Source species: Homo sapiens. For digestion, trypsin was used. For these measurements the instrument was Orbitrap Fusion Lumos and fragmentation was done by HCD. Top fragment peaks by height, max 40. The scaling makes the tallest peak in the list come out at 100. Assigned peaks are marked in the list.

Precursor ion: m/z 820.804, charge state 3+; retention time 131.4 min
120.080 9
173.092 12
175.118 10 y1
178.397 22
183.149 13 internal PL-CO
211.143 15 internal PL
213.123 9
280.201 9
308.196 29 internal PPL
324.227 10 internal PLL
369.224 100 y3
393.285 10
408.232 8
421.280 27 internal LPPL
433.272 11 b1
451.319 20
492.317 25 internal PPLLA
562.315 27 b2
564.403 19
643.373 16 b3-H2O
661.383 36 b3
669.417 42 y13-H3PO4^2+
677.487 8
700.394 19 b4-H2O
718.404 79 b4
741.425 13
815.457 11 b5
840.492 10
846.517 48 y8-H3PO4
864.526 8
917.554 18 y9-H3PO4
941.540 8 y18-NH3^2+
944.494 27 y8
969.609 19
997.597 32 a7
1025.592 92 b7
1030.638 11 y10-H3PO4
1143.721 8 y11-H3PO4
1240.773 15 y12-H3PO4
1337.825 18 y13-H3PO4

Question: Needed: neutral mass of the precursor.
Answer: 2459.390 Da = 3 × (m/z − 1.00728).

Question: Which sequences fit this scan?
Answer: [TMTpro]-QEVGPPLPPLLAPLIAT[Phospho]PPR
Est. probability: 99%